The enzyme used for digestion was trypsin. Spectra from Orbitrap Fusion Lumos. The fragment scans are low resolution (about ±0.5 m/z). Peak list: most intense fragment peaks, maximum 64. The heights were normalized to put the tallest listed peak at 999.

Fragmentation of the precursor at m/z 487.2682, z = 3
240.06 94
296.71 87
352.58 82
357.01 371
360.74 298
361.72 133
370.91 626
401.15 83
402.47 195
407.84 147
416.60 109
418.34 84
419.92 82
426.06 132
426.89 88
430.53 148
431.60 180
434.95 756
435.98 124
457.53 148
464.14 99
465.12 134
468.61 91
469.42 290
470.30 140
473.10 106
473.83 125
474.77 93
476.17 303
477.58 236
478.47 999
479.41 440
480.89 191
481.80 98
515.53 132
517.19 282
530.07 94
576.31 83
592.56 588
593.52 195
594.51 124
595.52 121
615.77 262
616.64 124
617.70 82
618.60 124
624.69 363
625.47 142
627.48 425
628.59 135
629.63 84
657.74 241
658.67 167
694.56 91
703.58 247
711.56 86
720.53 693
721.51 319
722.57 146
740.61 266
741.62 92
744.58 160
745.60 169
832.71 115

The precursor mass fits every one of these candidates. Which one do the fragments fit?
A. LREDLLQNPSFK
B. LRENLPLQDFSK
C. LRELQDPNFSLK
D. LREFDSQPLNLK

A, that is, LREDLLQNPSFK.

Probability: 99%
What each peak is: y4 (478.47); y5 (592.56); y6 (720.53); y6 2+ (360.74); y8 2+ (473.83); b5 (627.48); b6 (740.61); b6 2+ (370.91); b7 2+ (434.95); b11 2+ (657.74); y4 isotope (479.41); y5 isotope (593.52); b5 isotope (628.59); y6 isotope (721.51); b6 isotope (741.62)